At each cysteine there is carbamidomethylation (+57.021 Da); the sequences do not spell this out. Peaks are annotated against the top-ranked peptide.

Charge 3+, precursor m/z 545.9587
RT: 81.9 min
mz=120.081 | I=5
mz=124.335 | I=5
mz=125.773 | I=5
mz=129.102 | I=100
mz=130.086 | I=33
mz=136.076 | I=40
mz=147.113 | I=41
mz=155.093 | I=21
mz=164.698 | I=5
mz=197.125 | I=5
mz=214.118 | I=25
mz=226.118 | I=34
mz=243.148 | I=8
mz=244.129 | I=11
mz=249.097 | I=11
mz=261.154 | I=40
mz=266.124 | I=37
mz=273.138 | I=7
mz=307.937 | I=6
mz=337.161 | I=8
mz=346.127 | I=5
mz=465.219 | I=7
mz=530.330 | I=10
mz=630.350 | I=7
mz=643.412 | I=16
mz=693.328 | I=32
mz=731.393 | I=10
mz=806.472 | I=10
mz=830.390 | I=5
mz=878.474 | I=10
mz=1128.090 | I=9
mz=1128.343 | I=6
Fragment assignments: 147.113 -> y1, 261.154 -> y2, 530.330 -> y5, 643.412 -> y6, 806.472 -> y7, 266.124 -> b2, 337.161 -> b3, 465.219 -> b4, 693.328 -> b6, 830.390 -> b7, 129.102 -> y1-18, 130.086 -> y1-17, 244.129 -> y2-17, 249.097 -> b2-17, 214.118 -> VN internal, 136.076 -> imm Y
Interpretation: HQAQIDHYLGLVNK
Chance of being right: 0.99
PTMs: none
Chemical formula: C73H114N22O21
Theoretical neutral mass: 1634.8529 Da
Explained intensity: 74%

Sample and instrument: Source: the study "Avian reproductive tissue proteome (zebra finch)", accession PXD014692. Sample origin: Taeniopygia guttata. Conditions of this sample: run type: fraction series; extract: RIPA buffer protein extract, SDS-PAGE in-gel tryptic digest. Digested with trypsin. Instrument: Q Exactive; fragmentation: HCD.